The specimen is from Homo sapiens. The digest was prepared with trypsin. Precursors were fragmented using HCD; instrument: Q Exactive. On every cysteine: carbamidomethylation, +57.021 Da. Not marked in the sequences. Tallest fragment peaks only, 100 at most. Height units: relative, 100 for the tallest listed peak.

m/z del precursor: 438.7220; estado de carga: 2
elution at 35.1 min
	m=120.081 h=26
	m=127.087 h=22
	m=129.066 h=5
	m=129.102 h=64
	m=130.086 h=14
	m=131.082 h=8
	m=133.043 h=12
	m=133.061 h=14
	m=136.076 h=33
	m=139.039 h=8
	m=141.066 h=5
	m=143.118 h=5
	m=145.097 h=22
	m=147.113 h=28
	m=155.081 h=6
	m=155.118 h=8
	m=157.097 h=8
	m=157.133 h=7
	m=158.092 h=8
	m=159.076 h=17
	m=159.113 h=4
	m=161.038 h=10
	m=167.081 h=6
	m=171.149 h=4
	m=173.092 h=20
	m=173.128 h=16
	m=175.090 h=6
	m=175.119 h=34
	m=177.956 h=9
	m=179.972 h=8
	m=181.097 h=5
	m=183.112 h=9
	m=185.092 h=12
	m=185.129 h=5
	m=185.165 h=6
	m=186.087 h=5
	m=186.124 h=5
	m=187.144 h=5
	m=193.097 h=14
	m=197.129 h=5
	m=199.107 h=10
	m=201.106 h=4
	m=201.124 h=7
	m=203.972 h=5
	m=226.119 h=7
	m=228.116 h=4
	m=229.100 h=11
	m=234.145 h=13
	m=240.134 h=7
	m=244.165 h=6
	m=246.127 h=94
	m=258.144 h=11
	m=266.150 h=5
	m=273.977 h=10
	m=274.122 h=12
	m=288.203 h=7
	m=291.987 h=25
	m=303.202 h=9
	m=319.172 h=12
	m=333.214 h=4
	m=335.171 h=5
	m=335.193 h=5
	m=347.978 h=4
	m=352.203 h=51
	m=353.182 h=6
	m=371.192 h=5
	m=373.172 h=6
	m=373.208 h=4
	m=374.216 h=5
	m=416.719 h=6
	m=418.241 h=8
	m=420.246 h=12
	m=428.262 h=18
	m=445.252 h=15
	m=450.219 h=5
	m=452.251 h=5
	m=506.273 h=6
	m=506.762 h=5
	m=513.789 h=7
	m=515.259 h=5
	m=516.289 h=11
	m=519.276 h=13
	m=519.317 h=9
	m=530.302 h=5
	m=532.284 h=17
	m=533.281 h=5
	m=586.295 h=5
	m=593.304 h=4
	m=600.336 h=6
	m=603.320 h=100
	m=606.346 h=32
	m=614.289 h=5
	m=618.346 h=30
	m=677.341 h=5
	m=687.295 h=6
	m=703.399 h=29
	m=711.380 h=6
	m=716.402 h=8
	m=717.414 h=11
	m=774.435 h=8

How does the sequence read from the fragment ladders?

Neutral mass 875.429 Da (precursor m/z 438.7220, 2+).

With water plus a proton (19.018) as the starting point, the y ladder from the C-terminus reads:
y1 175.119: +156.101 = R
y3 319.172: +144.053 = a mass that would fit G + S
y4 418.241: +99.069 = V
y5 532.284: +114.043 = N
y6 603.320: +71.036 = A
y7 716.402: +113.082 = L/I
What is left from the last y ion to MH+: 160.03 = C(+57.02)

Partial sequence: CLANV<144.053>R. Mass does not tell L from I, so L stands for either.

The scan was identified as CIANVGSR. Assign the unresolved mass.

Gap 144.053 -> GS (144.053)
The whole peptide comes to 875.428 Da, against 875.429 measured.

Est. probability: 99%
What each peak is: 133.043 = a1, 158.092 = y1-17, 175.119 = y1, 246.127 = a2, 274.122 = b2, 319.172 = y3, 418.241 = y4, 515.259 = y5-17, 532.284 = y5, 586.295 = y6-17, 603.320 = y6, 716.402 = y7